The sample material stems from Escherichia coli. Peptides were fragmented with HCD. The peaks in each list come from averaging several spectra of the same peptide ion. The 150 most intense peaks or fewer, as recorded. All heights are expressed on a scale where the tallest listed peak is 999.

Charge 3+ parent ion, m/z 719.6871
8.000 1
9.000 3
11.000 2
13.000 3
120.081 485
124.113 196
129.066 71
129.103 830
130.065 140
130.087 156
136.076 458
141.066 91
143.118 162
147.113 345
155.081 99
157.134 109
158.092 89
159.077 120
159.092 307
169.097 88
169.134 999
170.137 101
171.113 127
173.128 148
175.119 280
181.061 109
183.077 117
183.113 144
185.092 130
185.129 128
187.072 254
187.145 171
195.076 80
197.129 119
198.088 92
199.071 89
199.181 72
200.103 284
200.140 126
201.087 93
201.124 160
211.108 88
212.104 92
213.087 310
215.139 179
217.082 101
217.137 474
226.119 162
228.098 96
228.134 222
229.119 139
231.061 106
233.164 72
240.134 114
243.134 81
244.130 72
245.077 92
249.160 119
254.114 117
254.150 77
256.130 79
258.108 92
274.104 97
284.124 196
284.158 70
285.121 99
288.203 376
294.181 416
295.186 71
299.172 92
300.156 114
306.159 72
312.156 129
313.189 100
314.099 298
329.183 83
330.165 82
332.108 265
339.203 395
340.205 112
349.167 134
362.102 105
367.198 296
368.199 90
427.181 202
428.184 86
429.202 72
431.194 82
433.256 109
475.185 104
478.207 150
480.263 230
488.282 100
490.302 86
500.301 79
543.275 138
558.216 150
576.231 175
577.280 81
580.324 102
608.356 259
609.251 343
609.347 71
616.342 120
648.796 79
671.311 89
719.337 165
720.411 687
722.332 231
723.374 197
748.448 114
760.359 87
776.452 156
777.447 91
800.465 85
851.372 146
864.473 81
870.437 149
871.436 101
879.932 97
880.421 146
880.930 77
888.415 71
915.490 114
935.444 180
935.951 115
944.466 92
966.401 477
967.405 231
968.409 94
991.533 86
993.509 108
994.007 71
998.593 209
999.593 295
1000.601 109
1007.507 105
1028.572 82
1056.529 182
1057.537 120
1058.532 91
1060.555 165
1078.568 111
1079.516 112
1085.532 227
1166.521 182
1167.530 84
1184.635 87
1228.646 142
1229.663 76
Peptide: IYRFPVSQSIDELMEACR
Probability: 0.99
Lower-ranked matches: nothing close
Mods: none
Chemical formula: C94H149N25O29S2
Theoretical neutral mass: 2156.0394 Da
Matched intensity: 22%
From protein: Branched-chain-amino-acid aminotransferase (ilvE, P0AB80)
Location: 67-84
Ion assignments: immonium F (120.081); immonium Y (136.076); y1-17 (158.092); y1 (175.119); b3^2 (217.137); a2 (249.160); PVS internal (284.158); QSI internal (329.183); y3 (349.167); b3 (433.256); y8-17^2 (475.185); y4 (478.207); RFPV internal (500.301); b4 (580.324); y5 (609.251); y6 (722.332); a6 (748.448); b6 (776.452); b6 isotope (777.447); y7 (851.372); y8 (966.401); y8 isotope (967.405); y8 2nd isotope (968.409); b8 (991.533); b9-18 (1060.555); b9 (1078.568); y10 (1166.521); y10 isotope (1167.530)